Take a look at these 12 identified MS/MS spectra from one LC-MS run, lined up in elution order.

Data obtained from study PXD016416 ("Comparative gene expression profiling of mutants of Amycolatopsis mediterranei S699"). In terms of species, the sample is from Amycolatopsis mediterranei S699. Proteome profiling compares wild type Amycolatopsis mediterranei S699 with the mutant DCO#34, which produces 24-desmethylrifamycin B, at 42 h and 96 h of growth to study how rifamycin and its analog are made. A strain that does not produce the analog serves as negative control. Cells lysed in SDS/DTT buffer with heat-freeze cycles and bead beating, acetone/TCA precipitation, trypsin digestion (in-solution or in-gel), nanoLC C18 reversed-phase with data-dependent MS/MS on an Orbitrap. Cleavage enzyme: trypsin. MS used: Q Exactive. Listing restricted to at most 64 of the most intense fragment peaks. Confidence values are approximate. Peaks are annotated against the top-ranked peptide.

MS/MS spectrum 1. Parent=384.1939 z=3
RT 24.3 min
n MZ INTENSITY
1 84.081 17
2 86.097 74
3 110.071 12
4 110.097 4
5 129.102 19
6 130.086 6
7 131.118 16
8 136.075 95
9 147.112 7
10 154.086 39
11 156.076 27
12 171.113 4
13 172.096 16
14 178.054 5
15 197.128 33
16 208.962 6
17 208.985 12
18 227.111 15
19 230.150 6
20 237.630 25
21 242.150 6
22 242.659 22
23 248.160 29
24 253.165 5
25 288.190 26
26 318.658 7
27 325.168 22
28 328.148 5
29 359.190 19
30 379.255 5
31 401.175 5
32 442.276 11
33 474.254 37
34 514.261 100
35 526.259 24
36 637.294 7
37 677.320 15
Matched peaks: 147.11 = y1 +K; 248.16 = y2 +T; 474.25 = y4 +PE; 237.63 = y4(2+); 514.26 = b4; 677.32 = b5 +Y; 129.10 = y1-18; 130.09 = y1-17; 230.15 = y2-18; 359.19 = y3-18; 253.17 = b2-17; 328.15 = PET internal; 401.18 = RED internal; 84.08 = K-17 immonium; 86.10 = L/I immonium; 136.08 = Y immonium
Likeliest peptide: IREDYPETK
Est. probability: 90%
Modified residues: none; Theoretical neutral mass: 1149.5666 Da; Mass error: -5.8 ppm; Matched intensity: 59%; Bonds covered: 4 of 8; Measured neutral mass: 1149.560 Da

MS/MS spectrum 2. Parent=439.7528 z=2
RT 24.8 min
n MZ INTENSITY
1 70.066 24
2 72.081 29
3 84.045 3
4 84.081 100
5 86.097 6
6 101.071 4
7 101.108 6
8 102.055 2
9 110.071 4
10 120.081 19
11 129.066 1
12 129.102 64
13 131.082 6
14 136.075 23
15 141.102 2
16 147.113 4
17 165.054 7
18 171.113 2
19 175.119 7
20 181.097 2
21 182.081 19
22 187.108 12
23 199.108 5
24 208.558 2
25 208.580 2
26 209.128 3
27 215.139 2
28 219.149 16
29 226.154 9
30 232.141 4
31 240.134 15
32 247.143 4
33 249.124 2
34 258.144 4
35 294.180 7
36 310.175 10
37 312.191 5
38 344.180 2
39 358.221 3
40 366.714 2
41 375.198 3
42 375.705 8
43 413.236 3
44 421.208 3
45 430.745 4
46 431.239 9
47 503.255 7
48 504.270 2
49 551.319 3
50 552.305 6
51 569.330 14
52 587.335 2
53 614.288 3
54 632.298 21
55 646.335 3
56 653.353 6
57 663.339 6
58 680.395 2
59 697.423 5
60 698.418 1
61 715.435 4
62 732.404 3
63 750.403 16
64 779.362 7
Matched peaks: 182.08 = y1 +Y; 310.18 = y2 +K; 552.31 = y4 +LE; 653.35 = y5 +T; 750.40 = y6 +P; 375.71 = y6(2+); 226.15 = b2 +KP; 569.33 = b5 +TLE; 697.42 = b6 +K; 421.21 = y3-18; 209.13 = b2-17; 551.32 = b5-18; 680.40 = b6-17; 101.11 = a1; 430.75 = p-18(2+); 431.24 = p-17(2+); 294.18 = PTL-18 internal; 312.19 = PTL internal; 344.18 = TLE internal; 70.07 = P immonium; 84.05 = E-18 immonium; 84.08 = K-17 immonium; 86.10 = L/I immonium; 102.06 = E immonium; 136.08 = Y immonium
Likeliest peptide: KPTLEKY
Est. probability: 99%
Modified residues: none; Theoretical neutral mass: 877.4909 Da; Mass error: +0.1 ppm; Matched intensity: 51%; Bonds covered: 5 of 6; Measured neutral mass: 877.491 Da
Apparently also in the isolation window: VFEQAER/2 at m/z 439.72, with 175.12 = y1; 247.14 = b2; 375.20 = y3; 503.26 = y4; 632.30 = y5; 779.36 = y6

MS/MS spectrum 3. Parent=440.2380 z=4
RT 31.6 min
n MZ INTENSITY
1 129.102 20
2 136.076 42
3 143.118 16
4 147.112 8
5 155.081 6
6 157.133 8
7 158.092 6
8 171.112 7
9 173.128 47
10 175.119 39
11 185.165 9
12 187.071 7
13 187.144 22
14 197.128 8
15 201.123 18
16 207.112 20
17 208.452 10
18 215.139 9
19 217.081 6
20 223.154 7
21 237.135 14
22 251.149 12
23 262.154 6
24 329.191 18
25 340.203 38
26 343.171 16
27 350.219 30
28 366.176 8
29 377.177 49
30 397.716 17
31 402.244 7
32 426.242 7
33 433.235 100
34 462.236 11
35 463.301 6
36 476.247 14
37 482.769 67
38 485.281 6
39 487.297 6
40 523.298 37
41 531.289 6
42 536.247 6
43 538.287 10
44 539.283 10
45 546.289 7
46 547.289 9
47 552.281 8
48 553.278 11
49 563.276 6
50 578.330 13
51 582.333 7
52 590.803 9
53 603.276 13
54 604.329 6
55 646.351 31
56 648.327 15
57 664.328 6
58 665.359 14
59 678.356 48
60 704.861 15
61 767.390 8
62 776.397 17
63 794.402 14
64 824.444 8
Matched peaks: 175.12 = y1 +R; 329.19 = y3 +PG; 426.24 = y4 +P; 523.30 = y5 +P; 262.15 = y5(2+); 340.20 = y6(2+) +R; 397.72 = y7(2+) +D; 433.24 = y8(2+) +A; 482.77 = y9(2+) +V; 547.29 = y10(2+) +E; 590.80 = y11(2+) +S; 704.86 = y13(2+) +ID; 350.22 = b3 +IVH; 463.30 = b4 +I; 578.33 = b5 +D; 665.36 = b6 +S; 794.40 = b7 +E; 158.09 = y1-17; 538.29 = y10-18(2+); 776.40 = b7-18; 185.17 = a2; 143.12 = VA-28 internal; 155.08 = PG internal; 171.11 = VA internal; 187.07 = AD internal; 217.08 = SE internal; 223.15 = HI-28 internal; 237.14 = VH internal; 251.15 = HI internal; 343.17 = ADR internal; 366.18 = HID internal
Likeliest peptide: IVHIDSEVADRPPPGR
Est. probability: 99%
Modified residues: none; Theoretical neutral mass: 1756.9220 Da; Mass error: +0.5 ppm; Matched intensity: 54%; Bonds covered: 12 of 15; Measured neutral mass: 1756.923 Da

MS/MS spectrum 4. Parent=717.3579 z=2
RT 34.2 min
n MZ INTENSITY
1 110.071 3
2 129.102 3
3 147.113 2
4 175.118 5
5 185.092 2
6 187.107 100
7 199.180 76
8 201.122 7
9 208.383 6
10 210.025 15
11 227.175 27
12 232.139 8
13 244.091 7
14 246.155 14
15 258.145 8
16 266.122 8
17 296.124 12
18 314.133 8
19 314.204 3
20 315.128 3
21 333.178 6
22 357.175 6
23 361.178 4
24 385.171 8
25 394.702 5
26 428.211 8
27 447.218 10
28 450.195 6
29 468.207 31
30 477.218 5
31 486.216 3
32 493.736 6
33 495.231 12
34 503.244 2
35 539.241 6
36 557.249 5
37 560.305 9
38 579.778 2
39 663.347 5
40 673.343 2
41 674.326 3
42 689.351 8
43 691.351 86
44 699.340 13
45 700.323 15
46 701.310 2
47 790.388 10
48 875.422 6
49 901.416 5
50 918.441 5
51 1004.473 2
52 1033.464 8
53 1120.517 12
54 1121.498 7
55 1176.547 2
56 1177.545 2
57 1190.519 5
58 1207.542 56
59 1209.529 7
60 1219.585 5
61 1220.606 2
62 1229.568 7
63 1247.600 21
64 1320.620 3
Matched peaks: 147.11 = y1 +K; 333.18 = y3 +GE; 447.22 = y4 +N; 560.31 = y5 +L; 689.35 = y6 +E; 790.39 = y7 +T; 918.44 = y8 +Q; 1033.46 = y9 +D; 1120.52 = y10 +S; 1207.54 = y11 +S; 1320.62 = y12 +I; 227.18 = b2 +II; 314.20 = b3 +S; 129.10 = y1-18; 258.15 = y2-18; 901.42 = y8-17; 1190.52 = y11-17; 199.18 = a2; 357.18 = ELN internal
Likeliest peptide: IISSDQTELNGEK
Est. probability: 99%
Modified residues: none; Theoretical neutral mass: 1432.7046 Da; Mass error: -2.3 ppm; Matched intensity: 35%; Bonds covered: 11 of 12; Measured neutral mass: 1432.701 Da

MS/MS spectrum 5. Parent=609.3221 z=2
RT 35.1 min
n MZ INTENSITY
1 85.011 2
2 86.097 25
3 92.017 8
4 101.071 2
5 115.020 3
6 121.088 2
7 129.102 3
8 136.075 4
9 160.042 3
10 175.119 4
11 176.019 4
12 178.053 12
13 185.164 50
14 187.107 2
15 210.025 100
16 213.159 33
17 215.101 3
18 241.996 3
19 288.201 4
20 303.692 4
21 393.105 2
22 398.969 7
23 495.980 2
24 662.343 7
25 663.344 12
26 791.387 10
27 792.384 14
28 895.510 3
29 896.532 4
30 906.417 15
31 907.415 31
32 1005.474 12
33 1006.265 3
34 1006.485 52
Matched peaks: 175.12 = y1 +R; 288.20 = y2 +L; 662.34 = y6; 791.39 = y7 +E; 906.42 = y8 +D; 1005.47 = y9 +V; 213.16 = b2 +LV; 185.16 = a2; 86.10 = L/I immonium
Likeliest peptide: LVVDESTGELR
Est. probability: 99%
Modified residues: none; Theoretical neutral mass: 1216.6299 Da; Mass error: -0.2 ppm; Matched intensity: 36%; Bonds covered: 6 of 10; Measured neutral mass: 1216.630 Da

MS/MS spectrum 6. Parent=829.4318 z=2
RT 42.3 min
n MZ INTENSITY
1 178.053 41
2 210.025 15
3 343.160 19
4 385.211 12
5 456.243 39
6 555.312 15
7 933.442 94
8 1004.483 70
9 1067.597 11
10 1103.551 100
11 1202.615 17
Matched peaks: 933.44 = y8; 1004.48 = y9 +A; 1103.55 = y10 +V; 1202.62 = y11 +V; 343.16 = b4; 456.24 = b5 +L; 555.31 = b6 +V; 385.21 = GVDL internal
Likeliest peptide: AGVDLVVAPNASPYER
Est. probability: 90%
Modified residues: none; Theoretical neutral mass: 1656.8471 Da; Mass error: +1.2 ppm; Matched intensity: 85%; Bonds covered: 5 of 15; Measured neutral mass: 1656.849 Da

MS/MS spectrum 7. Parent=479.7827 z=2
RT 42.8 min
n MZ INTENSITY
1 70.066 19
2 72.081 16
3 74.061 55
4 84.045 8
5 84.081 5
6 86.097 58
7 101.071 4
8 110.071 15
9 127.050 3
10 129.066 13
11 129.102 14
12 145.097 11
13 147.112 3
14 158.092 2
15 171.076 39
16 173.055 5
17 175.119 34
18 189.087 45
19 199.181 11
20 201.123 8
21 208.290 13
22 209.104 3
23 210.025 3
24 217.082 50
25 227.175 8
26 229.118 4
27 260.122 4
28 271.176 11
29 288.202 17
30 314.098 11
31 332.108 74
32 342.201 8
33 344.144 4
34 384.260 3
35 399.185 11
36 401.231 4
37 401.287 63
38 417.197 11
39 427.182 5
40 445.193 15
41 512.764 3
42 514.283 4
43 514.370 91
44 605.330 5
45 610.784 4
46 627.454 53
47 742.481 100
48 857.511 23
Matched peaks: 175.12 = y1 +R; 288.20 = y2 +L; 401.29 = y3 +I; 514.37 = y4 +I; 627.45 = y5 +L; 742.48 = y6 +D; 857.51 = y7 +D; 217.08 = b2 +TD; 332.11 = b3 +D; 445.19 = b4 +L; 158.09 = y1-17; 271.18 = y2-17; 384.26 = y3-17; 314.10 = b3-18; 427.18 = b4-18; 74.06 = a1; 189.09 = a2; 417.20 = a4; 199.18 = LI-28 internal; 201.12 = DL-28 internal; 227.18 = LI internal; 229.12 = DL internal; 342.20 = DLI internal; 344.14 = DDL internal; 86.10 = L/I immonium
Likeliest peptide: TDDLIILR
Est. probability: 99%
Modified residues: none; Theoretical neutral mass: 957.5495 Da; Mass error: +1.4 ppm; Matched intensity: 79%; Bonds covered: 7 of 7; Measured neutral mass: 957.551 Da

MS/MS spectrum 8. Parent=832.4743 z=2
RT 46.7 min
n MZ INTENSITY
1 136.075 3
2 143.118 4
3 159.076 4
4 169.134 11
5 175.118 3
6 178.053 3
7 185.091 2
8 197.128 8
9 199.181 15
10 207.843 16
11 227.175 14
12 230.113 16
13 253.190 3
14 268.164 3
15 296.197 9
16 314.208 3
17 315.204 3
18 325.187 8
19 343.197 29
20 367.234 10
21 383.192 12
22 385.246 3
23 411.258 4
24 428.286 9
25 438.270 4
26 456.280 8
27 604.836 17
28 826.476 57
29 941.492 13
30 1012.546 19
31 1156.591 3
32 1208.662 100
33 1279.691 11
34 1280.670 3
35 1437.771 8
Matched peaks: 175.12 = y1 +R; 826.48 = y7; 941.49 = y8 +D; 1012.55 = y9 +A; 1208.66 = y11 +PV; 604.84 = y11(2+); 1279.69 = y12 +A; 1437.77 = y14 +SA; 227.18 = b2 +LL; 314.21 = b3 +S; 385.25 = b4 +A; 456.28 = b5 +A; 296.20 = b3-18; 367.23 = b4-18; 438.27 = b5-18; 199.18 = a2; 428.29 = a5; 159.08 = SA internal; 169.13 = PV-28 internal; 197.13 = PV internal; 230.11 = SAA internal; 268.16 = APV internal; 343.20 = LSAA internal; 383.19 = PVAD internal
Likeliest peptide: LLSAAPVADPILQAER
Est. probability: 99%
Modified residues: none; Theoretical neutral mass: 1662.9305 Da; Mass error: +2.1 ppm; Matched intensity: 88%; Bonds covered: 8 of 15; Measured neutral mass: 1662.934 Da

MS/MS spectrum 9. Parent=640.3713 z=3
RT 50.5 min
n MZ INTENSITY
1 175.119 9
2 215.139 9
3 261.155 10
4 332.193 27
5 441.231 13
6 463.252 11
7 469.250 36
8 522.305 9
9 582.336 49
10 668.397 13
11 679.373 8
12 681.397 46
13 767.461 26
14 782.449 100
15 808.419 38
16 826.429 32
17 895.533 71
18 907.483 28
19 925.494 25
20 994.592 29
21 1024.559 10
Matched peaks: 261.16 = y3 +GGK; 332.19 = y4 +A; 469.25 = y5 +H; 582.34 = y6 +L; 681.40 = y7 +V; 782.45 = y8 +T; 895.53 = y9 +L; 994.59 = y10 +V; 668.40 = y13(2+) +LEV; 767.46 = y15(2+) +PT; 826.43 = b7; 925.49 = b8 +V; 463.25 = b8(2+); 1024.56 = b9 +V; 679.37 = b6-18; 808.42 = b7-18; 907.48 = b8-18; 215.14 = TL internal; 441.23 = PTLE internal
Likeliest peptide: EQKPTLEVVLTVLHAGGK
Est. probability: 99%
Modified residues: none; Theoretical neutral mass: 1918.0888 Da; Mass error: +1.7 ppm; Matched intensity: 97%; Bonds covered: 11 of 17; Measured neutral mass: 1918.092 Da

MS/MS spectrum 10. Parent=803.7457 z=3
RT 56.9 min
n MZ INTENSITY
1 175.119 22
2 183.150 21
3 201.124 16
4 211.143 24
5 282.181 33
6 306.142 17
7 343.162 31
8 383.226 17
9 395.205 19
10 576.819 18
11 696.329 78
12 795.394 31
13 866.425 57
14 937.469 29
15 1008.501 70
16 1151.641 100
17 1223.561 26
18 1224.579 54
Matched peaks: 175.12 = y1 +R; 395.21 = y3 +GY; 696.33 = y6 +TEA; 795.39 = y7 +V; 866.43 = y8 +A; 937.47 = y9 +A; 1008.50 = y10 +A; 201.12 = b2 +VT; 282.18 = b3-18; 383.23 = b4-18; 183.15 = PL-28 internal; 211.14 = PL internal
Likeliest peptide: VTVTSDTPLTTDAVAAAVTEAGYR
Est. probability: 90%
Modified residues: none; Theoretical neutral mass: 2408.2071 Da; Mass error: +3.4 ppm; Matched intensity: 63%; Bonds covered: 8 of 23; Measured neutral mass: 2408.215 Da

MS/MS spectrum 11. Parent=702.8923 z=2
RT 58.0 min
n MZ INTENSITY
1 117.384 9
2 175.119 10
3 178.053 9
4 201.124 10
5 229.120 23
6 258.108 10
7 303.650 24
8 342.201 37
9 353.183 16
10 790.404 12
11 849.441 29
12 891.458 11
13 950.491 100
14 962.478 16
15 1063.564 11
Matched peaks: 175.12 = y1 +R; 849.44 = y7; 950.49 = y8 +T; 1063.56 = y9 +I; 229.12 = b2 +ID; 342.20 = b3 +L; 201.12 = a2
Likeliest peptide: IDLITFVEAVER
Est. probability: 90%
Modified residues: none; Theoretical neutral mass: 1403.7660 Da; Mass error: +2.9 ppm; Matched intensity: 67%; Bonds covered: 5 of 11; Measured neutral mass: 1403.770 Da

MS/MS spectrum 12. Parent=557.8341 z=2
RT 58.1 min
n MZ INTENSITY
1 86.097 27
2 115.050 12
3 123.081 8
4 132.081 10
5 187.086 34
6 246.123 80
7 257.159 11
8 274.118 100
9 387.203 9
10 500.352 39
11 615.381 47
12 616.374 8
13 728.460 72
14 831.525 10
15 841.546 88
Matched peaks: 500.35 = y4; 615.38 = y5 +D; 728.46 = y6 +L; 841.55 = y7 +L; 274.12 = b2 +SW; 387.20 = b3 +L; 257.16 = y2-17; 246.12 = a2; 86.10 = L/I immonium
Likeliest peptide: SWLLDLLVR
Est. probability: 99%
Modified residues: none; Theoretical neutral mass: 1113.6546 Da; Mass error: -0.9 ppm; Matched intensity: 85%; Bonds covered: 4 of 8; Measured neutral mass: 1113.654 Da